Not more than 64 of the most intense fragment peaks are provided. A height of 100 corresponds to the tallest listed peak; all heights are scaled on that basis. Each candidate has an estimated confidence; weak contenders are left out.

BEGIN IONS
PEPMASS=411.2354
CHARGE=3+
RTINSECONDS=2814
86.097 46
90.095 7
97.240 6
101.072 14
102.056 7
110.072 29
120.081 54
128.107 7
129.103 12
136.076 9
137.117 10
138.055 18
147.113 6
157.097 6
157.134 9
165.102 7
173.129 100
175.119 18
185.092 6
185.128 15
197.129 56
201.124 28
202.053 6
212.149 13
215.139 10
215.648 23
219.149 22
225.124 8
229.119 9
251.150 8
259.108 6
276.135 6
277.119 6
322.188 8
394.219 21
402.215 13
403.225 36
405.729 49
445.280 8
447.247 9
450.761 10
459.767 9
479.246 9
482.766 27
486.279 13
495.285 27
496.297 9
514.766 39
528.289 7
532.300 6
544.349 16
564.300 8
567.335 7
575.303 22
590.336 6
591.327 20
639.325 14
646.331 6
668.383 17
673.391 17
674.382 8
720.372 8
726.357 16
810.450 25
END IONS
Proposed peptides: {"ELALHTAGNIGK(+8.01)": "very strong"}
Modified residues: a heavy SILAC label on K12 | Chemical formula: C47[13C]6H90N14[15N]2O17 | Calculated mass: 1230.6812 Da | Mass error: +2.6 ppm | Share of listed intensity explained: 26% | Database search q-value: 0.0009 | Protein: Ribosome biogenesis protein NOP53 (CG1785, Q9W3C2) | Neutral mass: 1230.684 Da | Stretches of unproven order: E1-L2, G8-I10, G11-K12
Peak labels:
- 212.149: y2
- 496.297: y5
- 567.335: y6
- 668.383: y7
- 403.225: y8²⁺
- 459.767: y9²⁺
- 495.285: y10²⁺
- 137.117: y1-H2O
- 394.219: y8-H2O²⁺
- 450.761: y9-H2O²⁺
- 486.279: y10-H2O²⁺
- 225.124: b2-H2O
- 102.056: a1
- 215.139: a2
- 322.188: internal ALH
- 86.097: L/I immonium
- 110.072: H immonium

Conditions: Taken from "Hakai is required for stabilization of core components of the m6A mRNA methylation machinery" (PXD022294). The analysed material came from Drosophila melanogaster. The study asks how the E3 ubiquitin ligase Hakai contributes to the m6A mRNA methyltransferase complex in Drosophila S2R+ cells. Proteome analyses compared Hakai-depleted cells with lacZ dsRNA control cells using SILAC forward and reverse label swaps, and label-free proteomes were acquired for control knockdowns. Conditions of this sample: strain: S2R+; material: cells; silac mix: Hakai knockdown (heavy) vs lacZ control knockdown (light), forward. Proteins were cut into peptides with trypsin. Data were collected with HCD fragmentation on Q Exactive Plus.